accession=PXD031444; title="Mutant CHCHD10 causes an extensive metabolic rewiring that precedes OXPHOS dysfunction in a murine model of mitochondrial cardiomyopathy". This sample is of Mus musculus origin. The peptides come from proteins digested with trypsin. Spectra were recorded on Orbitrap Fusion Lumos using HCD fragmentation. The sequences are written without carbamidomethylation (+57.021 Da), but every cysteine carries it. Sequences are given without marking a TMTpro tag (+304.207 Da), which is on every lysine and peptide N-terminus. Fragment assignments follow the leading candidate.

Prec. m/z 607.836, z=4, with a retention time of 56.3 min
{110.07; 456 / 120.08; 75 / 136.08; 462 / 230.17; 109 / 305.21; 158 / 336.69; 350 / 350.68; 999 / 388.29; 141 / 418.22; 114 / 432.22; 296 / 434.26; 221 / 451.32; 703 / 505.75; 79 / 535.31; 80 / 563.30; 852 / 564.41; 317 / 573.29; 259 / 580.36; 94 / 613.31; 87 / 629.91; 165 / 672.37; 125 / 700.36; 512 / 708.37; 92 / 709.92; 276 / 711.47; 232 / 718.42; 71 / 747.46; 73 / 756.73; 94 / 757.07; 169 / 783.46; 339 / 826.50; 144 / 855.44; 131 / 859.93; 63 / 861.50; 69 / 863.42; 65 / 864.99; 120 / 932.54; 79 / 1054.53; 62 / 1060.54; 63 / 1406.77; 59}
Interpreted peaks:
y1 451.32
y2 564.41
y3 711.47
y4 826.50
y5^2+ 629.91
y6^2+ 709.92
y7^2+ 783.46
y8^2+ 864.99
b1 434.26
b2 563.30
b3 700.36
b3^2+ 350.68
b4 863.42
b4^2+ 432.22
b5^2+ 505.75
b8^3+ 573.29
a2 535.31
a3 672.37
internal-CKD 708.37
internal-FCKD 855.44
imm(H) 110.07
imm(F) 120.08
imm(Y) 136.08
tag ion 305.21
Ranked matches:
1) EEHYFCKDFIK 0.99
Mods: only the fixed ones; Share of listed intensity explained: 81%; Bond coverage: 10 of 10; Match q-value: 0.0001